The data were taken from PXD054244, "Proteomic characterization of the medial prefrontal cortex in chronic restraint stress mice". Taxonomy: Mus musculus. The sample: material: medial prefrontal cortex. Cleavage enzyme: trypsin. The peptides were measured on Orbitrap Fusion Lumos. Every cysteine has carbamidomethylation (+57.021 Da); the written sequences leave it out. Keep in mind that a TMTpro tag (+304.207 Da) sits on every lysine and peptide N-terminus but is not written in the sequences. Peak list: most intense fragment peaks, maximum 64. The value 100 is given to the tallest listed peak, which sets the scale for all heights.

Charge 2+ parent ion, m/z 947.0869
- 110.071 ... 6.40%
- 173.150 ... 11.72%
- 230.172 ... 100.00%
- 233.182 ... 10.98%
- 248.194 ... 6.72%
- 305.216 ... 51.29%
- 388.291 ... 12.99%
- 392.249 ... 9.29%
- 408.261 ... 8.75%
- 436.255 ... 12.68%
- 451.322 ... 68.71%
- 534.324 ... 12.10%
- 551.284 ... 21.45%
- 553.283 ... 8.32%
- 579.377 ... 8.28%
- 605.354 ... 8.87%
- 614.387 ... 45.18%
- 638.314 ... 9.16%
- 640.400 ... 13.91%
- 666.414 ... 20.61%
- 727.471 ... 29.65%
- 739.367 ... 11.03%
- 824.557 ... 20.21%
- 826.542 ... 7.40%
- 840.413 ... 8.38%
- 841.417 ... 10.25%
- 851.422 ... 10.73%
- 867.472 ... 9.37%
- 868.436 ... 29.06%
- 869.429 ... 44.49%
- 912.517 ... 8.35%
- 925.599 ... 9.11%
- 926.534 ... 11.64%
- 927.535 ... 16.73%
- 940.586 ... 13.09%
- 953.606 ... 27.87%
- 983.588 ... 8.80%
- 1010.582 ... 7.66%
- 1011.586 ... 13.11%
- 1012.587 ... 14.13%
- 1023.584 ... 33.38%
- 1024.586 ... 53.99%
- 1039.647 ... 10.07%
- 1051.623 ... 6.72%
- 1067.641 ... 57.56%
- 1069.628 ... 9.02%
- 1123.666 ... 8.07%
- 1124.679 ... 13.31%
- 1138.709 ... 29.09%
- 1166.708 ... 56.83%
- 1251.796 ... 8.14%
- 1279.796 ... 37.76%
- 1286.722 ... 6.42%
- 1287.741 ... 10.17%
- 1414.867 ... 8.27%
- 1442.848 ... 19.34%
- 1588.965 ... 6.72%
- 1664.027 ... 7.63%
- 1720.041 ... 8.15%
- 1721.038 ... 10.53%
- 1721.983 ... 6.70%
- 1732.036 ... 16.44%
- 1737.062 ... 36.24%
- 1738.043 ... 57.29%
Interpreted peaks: y1 +K = 451.322, y2 +Y = 614.387, y3 +L = 727.471, y4 +V = 826.542, y5 +N = 940.586, y6 +E = 1069.628, b1 +S = 392.249, b2 +K = 824.557, b3 +E = 953.606, b4 +N = 1067.641, b4^2 = 534.324, b5 +V = 1166.708, b6 +L = 1279.796, b6^2 = 640.400, b7 +Y = 1442.848, y6-H2O = 1051.623, a3 = 925.599, a4 = 1039.647, a5 = 1138.709, a6 = 1251.796, a7 = 1414.867, cleaved tag = 305.216
Putative peptide: SKENVLYK
Certainty: 99%
PTMs: only the fixed ones | Elemental formula: C68[13C]21H148N14[15N]6O23 | Precursor mass error: +2.1 ppm | Explained intensity: 43% | Bonds covered: 7 of 7 | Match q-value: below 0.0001 | Protein match: 26S proteasome regulatory subunit 4 (Psmc1, P62192) | Position in protein: 422-429 | Precursor neutral mass: 1892.159 Da
Likely co-fragmented peptide: MDSTEPPYSQK [z=2] - b2 = 551.284, b3 = 638.314, y3 = 666.414, b4 = 739.367, y5 = 926.534, y6 = 1023.584